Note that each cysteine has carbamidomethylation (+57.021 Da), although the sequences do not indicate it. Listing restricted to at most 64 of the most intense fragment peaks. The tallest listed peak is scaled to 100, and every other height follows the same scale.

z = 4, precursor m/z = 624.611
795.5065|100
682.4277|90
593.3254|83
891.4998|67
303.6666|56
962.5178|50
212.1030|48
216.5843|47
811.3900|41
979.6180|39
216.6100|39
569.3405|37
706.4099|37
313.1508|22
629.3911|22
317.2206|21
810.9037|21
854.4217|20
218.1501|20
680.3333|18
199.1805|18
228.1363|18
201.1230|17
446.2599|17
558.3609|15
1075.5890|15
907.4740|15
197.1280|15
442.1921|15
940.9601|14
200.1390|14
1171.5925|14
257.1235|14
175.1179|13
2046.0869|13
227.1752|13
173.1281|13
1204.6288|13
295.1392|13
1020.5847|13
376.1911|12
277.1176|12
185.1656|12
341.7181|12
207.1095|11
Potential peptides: {"KAQQLLILAPNTELAGQIFEVAK": "confident"}
Formula: C114H191N29O33; Calculated monoisotopic mass: 2494.4159 Da; Explained intensity: 63%; Protein: RNA helicase (SMU_1388, Q8DTF9); Protein positions: 64-86; Residues the ladder does not order: K1-A2, L8-A9, P10-L14, G16-Q17, A22-K23
Peak assignments:
218.1501 y2
317.2206 y3
446.2599 y4
593.3254 y5
706.4099 y6
891.4998 y8
962.5178 y9
1020.5847 y19(2+)
200.1390 b2
569.3405 b5
682.4277 b6
341.7181 b6(2+)
795.5065 b7
979.6180 b9
201.1230 y2-17
199.1805 int. LL-28
212.1030 int. PN
227.1752 int. LL
257.1235 int. QQ
277.1176 int. FE
295.1392 int. PNT-18
313.1508 int. PNT
442.1921 int. PNTE

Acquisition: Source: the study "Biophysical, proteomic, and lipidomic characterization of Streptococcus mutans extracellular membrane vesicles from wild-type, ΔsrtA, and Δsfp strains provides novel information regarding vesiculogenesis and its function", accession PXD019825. The sample derives from Streptococcus mutans serotype C. The proteins underwent trypsin digestion. The instrument used was Q Exactive HF.